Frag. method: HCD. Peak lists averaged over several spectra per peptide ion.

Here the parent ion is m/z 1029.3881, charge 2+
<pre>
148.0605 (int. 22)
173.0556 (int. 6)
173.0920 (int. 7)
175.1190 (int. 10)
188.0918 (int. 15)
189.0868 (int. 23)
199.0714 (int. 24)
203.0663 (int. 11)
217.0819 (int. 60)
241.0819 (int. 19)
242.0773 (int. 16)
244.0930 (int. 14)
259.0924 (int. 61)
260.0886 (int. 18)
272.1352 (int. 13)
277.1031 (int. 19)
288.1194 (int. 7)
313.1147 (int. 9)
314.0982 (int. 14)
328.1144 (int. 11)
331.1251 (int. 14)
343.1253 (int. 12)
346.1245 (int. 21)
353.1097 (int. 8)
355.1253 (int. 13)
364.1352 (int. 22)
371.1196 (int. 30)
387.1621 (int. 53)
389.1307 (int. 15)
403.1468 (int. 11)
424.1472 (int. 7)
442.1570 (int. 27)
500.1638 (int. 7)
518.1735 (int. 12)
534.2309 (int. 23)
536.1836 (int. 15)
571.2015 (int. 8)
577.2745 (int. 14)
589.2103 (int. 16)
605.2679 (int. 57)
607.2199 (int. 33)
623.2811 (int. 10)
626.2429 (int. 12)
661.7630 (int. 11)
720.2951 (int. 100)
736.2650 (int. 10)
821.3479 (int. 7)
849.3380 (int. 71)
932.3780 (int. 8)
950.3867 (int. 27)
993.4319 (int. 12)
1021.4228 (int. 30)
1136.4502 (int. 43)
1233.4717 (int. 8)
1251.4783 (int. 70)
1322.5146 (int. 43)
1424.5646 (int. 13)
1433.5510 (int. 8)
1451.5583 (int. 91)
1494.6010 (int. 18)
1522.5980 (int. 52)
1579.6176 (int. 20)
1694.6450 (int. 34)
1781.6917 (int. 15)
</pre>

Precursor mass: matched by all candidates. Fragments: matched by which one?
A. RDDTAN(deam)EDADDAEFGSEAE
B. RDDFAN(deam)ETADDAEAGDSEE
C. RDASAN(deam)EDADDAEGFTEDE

Candidate B. Matched fragment ions of the b and y series: 3 for A, 23 for B and 2 for C.

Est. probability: 99%
Matched peaks: y(1) (148.0605), int(GD) (173.0556), int(TA) (173.0920), int(SE-CO) (189.0868), int(SE-H2O) (199.0714), int(DS) (203.0663), int(SE) (217.0819), int(GDS-H2O) (242.0773), int(AGD) (244.0930), y(2)-H2O (259.0924), int(GDS) (260.0886), b(2) (272.1352), y(2) (277.1031), int(TAD) (288.1194), int(AGDS) (331.1251), y(3)-H2O (346.1245), y(3) (364.1352), b(3) (387.1621), int(GDSE) (389.1307), int(TADD) (403.1468), y(5)-H2O (518.1735), b(4) (534.2309), y(5) (536.1836), a(5) (577.2745), y(6)-H2O (589.2103), b(5) (605.2679), y(6) (607.2199), b(11)(2+) (626.2429), b(12)(2+) (661.7630), b(6) (720.2951), y(7) (736.2650), a(7) (821.3479), b(7) (849.3380), b(8)-H2O (932.3780), b(8) (950.3867), a(9) (993.4319), b(9) (1021.4228), b(10) (1136.4502), b(11)-H2O (1233.4717), b(11) (1251.4783), b(12) (1322.5146), b(13)-H2O (1433.5510), b(13) (1451.5583), a(14) (1494.6010), b(14) (1522.5980), b(15) (1579.6176), b(16) (1694.6450)